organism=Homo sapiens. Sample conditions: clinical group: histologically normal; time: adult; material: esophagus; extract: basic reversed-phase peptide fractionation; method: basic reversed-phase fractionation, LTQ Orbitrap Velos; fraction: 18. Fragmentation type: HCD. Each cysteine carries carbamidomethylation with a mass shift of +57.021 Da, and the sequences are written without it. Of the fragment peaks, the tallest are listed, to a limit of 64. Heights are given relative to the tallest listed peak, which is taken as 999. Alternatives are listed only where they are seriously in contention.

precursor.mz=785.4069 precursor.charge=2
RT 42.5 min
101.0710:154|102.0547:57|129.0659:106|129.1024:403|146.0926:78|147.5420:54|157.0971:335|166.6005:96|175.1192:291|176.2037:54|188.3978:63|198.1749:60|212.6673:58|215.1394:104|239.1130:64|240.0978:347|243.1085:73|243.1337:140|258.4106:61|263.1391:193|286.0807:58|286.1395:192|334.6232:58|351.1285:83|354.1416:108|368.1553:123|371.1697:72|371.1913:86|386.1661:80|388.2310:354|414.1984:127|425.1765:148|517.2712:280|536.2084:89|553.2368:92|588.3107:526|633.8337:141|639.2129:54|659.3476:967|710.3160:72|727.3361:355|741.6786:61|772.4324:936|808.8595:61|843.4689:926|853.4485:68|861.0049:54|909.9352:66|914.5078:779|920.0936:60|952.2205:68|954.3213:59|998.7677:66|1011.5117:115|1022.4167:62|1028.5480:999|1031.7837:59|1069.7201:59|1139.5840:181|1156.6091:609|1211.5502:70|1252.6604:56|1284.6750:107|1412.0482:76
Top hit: (carb)-LEQQNAALAAEVNR
Confidence: 0.99
Runners-up: n/a
Chemical formula: C64H108N22O24
Theoretical neutral mass: 1568.7907 Da
Precursor error: +5.5 ppm
Protein's organism: Homo sapiens
Observed mass: 1568.799 Da
Order taken from the database: V12-N13
What each peak is:
101.0710 Q immonium
102.0547 E immonium
129.1024 a1
157.0971 b1
175.1192 y1
243.1085 internal-QN
286.1395 b2
368.1553 internal-EQQ-H2O
371.1697 internal-QQN
371.1913 internal-AAEV
386.1661 internal-EQQ
388.2310 y3
414.1984 b3
517.2712 y4
588.3107 y5
633.8337 y12-H2O²⁺
659.3476 y6
710.3160 b6-NH3
727.3361 b6
772.4324 y7
843.4689 y8
914.5078 y9
1028.5480 y10
1139.5840 y11-NH3
1156.6091 y11
1284.6750 y12